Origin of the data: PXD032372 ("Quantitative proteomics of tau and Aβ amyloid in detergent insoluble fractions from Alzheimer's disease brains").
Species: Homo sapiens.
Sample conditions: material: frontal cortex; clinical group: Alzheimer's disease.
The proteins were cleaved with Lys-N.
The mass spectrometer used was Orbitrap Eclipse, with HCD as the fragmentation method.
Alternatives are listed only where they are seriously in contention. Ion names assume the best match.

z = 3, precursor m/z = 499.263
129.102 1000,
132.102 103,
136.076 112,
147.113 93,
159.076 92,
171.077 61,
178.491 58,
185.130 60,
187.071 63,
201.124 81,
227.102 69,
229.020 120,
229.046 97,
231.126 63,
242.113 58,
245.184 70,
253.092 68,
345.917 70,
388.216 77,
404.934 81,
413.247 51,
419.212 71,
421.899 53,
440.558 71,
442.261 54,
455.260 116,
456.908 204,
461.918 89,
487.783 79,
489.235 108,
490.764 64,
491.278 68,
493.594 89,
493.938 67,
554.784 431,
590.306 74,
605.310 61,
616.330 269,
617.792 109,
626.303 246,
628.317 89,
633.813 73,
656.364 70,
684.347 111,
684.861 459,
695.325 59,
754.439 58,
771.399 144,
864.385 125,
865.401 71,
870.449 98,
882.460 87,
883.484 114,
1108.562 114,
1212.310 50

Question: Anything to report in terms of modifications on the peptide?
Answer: Modifications to report: none.

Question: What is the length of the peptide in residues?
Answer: 13 residues in total.

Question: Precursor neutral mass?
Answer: 1494.767 Da, found by subtracting 1.00728 from the m/z and multiplying the difference by 3.

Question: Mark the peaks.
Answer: y1 +L 132.102 | y2 +L 245.184 | y7 882.460 | y9 +PE 1108.562 | y9++ 554.784 | y10++ +A 590.306 | y11++ +S 633.813 | y12++ +T 684.347 | b4 388.216 | b11++ 626.303 | b11-NH3++ 617.792 | p-NH3+++ 493.594

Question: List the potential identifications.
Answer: KTSAPEEQKHDLL, secure

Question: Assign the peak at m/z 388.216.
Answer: m/z 388.216, ion b4, the first 4 residues (KTSA), charge 1+.

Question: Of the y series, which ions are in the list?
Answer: y1, y2, y7, y9, y10, y11 and y12.